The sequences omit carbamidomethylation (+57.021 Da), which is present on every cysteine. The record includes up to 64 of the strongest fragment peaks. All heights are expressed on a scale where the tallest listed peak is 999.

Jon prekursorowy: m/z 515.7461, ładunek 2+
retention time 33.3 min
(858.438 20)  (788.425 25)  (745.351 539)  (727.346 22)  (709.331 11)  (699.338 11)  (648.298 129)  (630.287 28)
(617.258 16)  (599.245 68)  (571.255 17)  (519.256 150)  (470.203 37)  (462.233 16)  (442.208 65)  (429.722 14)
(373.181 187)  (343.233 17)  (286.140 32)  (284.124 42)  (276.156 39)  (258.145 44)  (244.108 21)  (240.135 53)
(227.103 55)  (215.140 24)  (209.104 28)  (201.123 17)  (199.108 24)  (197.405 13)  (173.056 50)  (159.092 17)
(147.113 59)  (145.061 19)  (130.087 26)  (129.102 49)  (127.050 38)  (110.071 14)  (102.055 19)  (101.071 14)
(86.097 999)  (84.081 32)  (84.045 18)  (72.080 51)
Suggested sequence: GDLPEGWEK
Assignment confidence: high, 99%
PTMs: none; Calculated monoisotopic mass: 1029.4767 Da; Error: +0.9 ppm; Share of listed intensity explained: 87%; Cleavages seen: 7 of 8; Taxon: Sordaria macrospora; Residues the ladder does not order: G1-D2
Ion assignments:
immonium E-18	84.05
immonium K-17	84.08
immonium L/I	86.10
immonium E	102.06
y1-18	129.10
y1-17	130.09
a2	145.06
y1	147.11
immonium W	159.09
b2	173.06
int PE-28	199.11
int PE	227.10
int GW	244.11
a3	258.15
y2	276.16
int PEG	284.12
b3	286.14
y6^2+	373.18
y7^2+	429.72
y3	462.23
int PEGW	470.20
y4	519.26
int PEGWE	599.25
y5-18	630.29
y5	648.30
y6-18	727.35
y6	745.35
y7	858.44

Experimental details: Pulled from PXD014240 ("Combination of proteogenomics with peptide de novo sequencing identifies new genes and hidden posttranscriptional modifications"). The sample comes from Sordaria macrospora. Conditions of this sample: strain: R19027 (wild type); genotype: wild type; genome: PRJNA391581; material: mycelium; time: 7 days; medium: BMM liquid medium; method: trypsin digestion, pH 8. Enzymatic digestion was performed using trypsin.